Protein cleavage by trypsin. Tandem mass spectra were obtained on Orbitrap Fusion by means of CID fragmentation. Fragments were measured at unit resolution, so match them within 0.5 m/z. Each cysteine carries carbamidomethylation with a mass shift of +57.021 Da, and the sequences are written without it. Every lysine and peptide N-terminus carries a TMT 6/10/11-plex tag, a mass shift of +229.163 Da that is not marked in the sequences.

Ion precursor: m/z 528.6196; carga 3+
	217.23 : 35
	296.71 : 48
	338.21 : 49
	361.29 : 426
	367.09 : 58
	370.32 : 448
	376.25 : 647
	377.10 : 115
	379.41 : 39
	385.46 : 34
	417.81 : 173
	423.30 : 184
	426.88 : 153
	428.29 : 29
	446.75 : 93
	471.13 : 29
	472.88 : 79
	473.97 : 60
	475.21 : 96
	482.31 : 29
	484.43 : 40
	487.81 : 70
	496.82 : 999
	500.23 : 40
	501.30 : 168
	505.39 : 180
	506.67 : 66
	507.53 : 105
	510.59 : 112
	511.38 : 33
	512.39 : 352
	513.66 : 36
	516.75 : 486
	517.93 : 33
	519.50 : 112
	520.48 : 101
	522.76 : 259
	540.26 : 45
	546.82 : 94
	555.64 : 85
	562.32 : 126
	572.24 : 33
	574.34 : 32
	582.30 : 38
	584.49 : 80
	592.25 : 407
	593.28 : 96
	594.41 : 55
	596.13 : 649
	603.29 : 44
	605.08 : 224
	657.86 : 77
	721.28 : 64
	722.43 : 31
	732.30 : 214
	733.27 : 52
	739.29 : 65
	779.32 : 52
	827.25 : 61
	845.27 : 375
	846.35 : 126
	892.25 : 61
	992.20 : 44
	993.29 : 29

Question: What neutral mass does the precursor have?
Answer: 1582.837 Da, i.e. (m/z − 1.00728) × 3.

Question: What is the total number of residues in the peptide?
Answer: It has 9 residues.

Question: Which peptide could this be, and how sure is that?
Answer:
- LMEEIM(ox)SEK, confident

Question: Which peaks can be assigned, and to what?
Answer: 376.25 is y1 | 505.39 is y2 | 592.25 is y3 | 296.71 is y3 2+ | 739.29 is y4 | 370.32 is y4 2+ | 426.88 is y5 2+ | 555.64 is y7 2+ | 603.29 is b3 | 732.30 is b4 | 845.27 is b5 | 423.30 is b5 2+ | 496.82 is b6 2+ | 540.26 is b7 2+ | 605.08 is b8 2+ | 574.34 is y3-H2O | 721.28 is y4-H2O | 361.29 is y4-H2O 2+ | 417.81 is y5-H2O 2+ | 546.82 is y7-H2O 2+ | 522.76 is parent-H2O 3+ | 377.10 is y1 M+1 | 593.28 is y3 M+1 | 722.43 is y4-H2O M+1 | 733.27 is b4 M+1 | 846.35 is b5 M+1

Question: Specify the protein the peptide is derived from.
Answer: Probable ATP-dependent RNA helicase DDX5 (DDX5, P17844), residues 332 to 340.

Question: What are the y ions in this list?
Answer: y1, y2, y3, y4, y5 and y7.